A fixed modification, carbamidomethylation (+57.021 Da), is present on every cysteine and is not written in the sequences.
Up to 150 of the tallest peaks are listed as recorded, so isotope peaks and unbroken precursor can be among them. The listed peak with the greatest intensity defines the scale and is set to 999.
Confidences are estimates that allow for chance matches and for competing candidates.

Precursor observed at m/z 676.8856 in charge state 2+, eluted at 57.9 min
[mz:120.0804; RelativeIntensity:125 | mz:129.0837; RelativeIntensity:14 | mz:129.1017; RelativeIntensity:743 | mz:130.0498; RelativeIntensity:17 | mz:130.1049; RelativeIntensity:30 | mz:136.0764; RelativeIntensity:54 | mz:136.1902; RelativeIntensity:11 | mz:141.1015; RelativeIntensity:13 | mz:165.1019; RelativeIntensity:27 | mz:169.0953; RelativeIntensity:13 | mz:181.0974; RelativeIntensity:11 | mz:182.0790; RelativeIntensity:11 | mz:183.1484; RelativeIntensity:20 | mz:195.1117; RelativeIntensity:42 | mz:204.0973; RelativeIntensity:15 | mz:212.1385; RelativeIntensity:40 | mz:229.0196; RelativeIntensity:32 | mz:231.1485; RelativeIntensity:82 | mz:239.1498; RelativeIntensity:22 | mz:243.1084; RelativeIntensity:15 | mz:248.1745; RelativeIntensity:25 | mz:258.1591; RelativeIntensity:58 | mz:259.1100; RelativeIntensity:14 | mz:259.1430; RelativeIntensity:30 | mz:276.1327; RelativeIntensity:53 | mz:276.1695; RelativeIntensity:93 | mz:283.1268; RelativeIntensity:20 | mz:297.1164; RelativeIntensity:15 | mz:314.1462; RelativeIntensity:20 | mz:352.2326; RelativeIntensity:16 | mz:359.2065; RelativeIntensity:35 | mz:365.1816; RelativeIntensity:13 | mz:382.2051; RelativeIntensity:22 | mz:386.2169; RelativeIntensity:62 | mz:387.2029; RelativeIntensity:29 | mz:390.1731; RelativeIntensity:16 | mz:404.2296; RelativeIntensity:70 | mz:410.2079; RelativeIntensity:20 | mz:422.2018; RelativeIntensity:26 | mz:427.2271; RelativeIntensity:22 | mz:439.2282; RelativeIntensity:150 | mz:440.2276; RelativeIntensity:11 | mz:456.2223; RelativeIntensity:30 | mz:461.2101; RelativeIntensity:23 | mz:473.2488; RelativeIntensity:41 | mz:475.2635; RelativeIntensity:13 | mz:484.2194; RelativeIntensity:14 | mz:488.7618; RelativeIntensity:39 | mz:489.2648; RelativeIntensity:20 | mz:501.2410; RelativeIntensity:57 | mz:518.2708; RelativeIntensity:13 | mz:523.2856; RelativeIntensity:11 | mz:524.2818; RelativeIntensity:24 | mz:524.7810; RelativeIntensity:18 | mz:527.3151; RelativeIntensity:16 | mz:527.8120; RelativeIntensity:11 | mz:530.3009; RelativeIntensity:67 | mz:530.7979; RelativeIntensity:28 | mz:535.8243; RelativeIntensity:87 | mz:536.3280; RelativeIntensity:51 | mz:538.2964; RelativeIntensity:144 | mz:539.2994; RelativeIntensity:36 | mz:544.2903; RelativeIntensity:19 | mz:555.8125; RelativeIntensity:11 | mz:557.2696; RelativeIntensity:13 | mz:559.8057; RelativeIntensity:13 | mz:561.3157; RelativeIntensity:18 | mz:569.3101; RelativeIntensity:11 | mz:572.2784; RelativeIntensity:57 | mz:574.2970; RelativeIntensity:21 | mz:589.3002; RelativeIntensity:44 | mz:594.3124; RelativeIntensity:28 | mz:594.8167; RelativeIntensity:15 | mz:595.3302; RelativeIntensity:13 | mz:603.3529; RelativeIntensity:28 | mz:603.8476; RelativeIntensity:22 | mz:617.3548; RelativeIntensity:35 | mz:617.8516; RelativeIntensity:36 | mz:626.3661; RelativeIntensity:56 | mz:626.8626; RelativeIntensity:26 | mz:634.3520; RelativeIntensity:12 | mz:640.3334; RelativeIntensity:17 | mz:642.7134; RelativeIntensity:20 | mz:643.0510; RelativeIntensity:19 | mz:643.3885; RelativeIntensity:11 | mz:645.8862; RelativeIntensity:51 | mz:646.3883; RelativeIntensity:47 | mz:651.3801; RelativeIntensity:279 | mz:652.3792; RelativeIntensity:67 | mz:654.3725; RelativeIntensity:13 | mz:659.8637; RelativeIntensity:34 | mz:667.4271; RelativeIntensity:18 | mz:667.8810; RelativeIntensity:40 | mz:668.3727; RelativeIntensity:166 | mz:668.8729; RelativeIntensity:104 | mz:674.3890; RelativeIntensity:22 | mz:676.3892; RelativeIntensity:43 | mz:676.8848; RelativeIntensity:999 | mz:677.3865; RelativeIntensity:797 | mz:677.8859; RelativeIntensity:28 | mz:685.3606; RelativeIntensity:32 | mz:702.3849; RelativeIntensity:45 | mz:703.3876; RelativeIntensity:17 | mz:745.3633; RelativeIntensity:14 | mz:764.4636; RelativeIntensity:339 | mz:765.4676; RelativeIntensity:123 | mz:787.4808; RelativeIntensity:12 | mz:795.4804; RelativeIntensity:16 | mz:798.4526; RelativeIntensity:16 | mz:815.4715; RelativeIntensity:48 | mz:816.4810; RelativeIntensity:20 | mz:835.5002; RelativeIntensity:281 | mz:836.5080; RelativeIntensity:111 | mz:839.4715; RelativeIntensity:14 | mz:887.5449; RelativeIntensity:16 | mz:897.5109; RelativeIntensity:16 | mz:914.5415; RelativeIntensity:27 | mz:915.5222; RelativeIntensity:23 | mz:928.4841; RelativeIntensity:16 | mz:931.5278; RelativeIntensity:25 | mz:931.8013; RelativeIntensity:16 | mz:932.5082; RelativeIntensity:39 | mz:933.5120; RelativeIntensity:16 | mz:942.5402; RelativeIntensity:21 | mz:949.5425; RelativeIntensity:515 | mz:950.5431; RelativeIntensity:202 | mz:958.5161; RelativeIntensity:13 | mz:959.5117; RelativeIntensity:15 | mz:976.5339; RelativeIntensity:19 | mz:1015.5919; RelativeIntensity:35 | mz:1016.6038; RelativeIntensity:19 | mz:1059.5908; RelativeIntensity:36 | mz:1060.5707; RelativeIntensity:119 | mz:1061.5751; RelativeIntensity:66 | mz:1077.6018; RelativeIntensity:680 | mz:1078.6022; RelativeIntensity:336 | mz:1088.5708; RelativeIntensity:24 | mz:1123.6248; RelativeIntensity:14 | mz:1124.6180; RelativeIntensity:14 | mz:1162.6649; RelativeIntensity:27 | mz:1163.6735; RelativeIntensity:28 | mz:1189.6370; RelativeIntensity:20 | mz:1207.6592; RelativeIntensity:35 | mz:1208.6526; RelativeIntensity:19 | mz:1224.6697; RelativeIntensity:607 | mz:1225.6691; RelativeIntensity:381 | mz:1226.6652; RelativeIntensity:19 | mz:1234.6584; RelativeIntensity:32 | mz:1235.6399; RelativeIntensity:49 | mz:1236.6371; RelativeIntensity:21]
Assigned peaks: 283.1268 y2 +YT, 439.2282 y3 +R, 538.2964 y4 +V, 651.3801 y5 +L, 764.4636 y6 +L, 835.5002 y7 +A, 949.5425 y8 +N, 1077.6018 y9 +Q, 1224.6697 y10 +F, 276.1695 b2 +KF, 404.2296 b3 +Q, 518.2708 b4 +N, 702.3849 b6 +AL, 815.4715 b7 +L, 914.5415 b8 +V, 535.8243 b9(2+) +R, 617.3548 b10(2+) +Y, 422.2018 y3-NH3, 634.3520 y5-NH3, 931.5278 y8-H2O, 932.5082 y8-NH3, 1059.5908 y9-H2O, 1060.5707 y9-NH3, 530.3009 y9-H2O(2+), 258.1591 b2-H2O, 259.1430 b2-NH3, 386.2169 b3-H2O, 387.2029 b3-NH3, 501.2410 b4-NH3, 572.2784 b5-NH3, 685.3606 b6-NH3, 798.4526 b7-NH3, 897.5109 b8-NH3, 527.3151 b9-NH3(2+), 248.1745 a2, 787.4808 a7, 667.8810 parent-H2O(2+), 668.3727 parent-NH3(2+), 676.8848 parent(2+), 243.1084 QN internal, 276.1327 FQ internal, 314.1462 QNA internal, 390.1731 FQN internal, 427.2271 QNAL internal, 461.2101 FQNA internal, 120.0804 immonium F, 136.0764 immonium Y, 440.2276 y3 iso1, 527.8120 b9-NH3(2+) iso1, 530.7979 y9-H2O(2+) iso1, 536.3280 b9(2+) iso1, 539.2994 y4 iso1, 617.8516 b10(2+) iso1, 652.3792 y5 iso1, 668.8729 parent-NH3(2+) iso1, 677.3865 parent(2+) iso1, 677.8859 parent(2+) iso2, 703.3876 b6 iso1, 765.4676 y6 iso1, 816.4810 b7 iso1, 836.5080 y7 iso1, 933.5120 y8-NH3 iso1, 950.5431 y8 iso1, 1061.5751 y9-NH3 iso1, 1078.6022 y9 iso1, 1225.6691 y10 iso1, 1226.6652 y10 iso2
Top candidate: KFQNALLVRYT, probability 99%
PTMs: none | Formula: C63H101N17O16 | Calculated mass: 1351.7612 Da | Mass error: -3.4 ppm | Intensity explained: 76% | Measured neutral mass: 1351.757 Da

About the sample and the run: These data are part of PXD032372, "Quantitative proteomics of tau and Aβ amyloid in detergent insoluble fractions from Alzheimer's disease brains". The material is from Homo sapiens. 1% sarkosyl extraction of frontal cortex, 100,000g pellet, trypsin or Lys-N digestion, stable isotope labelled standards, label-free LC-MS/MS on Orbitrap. Experimental condition: material: frontal cortex; clinical group: Alzheimer's disease. Enzyme used for proteolysis: Lys-N. The spectra come from Orbitrap Eclipse, and fragmentation was by HCD.